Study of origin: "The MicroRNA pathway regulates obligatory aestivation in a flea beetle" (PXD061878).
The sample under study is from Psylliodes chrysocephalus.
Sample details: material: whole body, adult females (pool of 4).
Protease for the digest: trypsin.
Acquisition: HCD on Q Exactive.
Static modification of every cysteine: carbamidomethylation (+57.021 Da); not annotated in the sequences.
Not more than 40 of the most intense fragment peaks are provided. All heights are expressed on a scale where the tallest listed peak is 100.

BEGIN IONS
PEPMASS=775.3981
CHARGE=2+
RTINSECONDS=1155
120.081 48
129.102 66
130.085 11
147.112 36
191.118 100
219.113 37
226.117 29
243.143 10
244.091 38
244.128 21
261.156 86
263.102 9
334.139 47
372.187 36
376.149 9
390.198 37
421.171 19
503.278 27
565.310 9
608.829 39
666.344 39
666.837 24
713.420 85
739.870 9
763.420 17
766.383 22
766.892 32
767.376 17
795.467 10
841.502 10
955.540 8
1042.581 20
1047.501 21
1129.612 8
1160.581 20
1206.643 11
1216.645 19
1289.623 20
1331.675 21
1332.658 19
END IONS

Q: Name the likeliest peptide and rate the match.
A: AFDSSSNKPIIENK
Probability correct: 0.99

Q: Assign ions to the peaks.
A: a2 191.12, y2 261.16, y6 713.42, y1-H2O 129.10, imm F 120.08, b3 334.14, y12^2 666.34, y11^2 608.83, internal-EN 244.09, b2 219.11, y3 390.20, y1 147.11, y3-H2O 372.19, parent-NH3^2 766.89, y4 503.28, parent-H2O^2 766.38, y12 1331.68, y2-NH3 244.13, b10 1047.50, y9 1042.58, b11 1160.58, b12 1289.62, b4 421.17, y11 1216.65, y1-NH3 130.09, y7 841.50, y2-H2O 243.14, y13^2 739.87, y10^2 565.31, internal-FD 263.10, y10 1129.61, y8 955.54

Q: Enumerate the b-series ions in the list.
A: b2, b3, b4, b10, b11 and b12.

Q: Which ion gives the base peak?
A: The peak at m/z 191.118 is the ion a2, which here means the first 2 residues (AF), charge 1+, minus CO.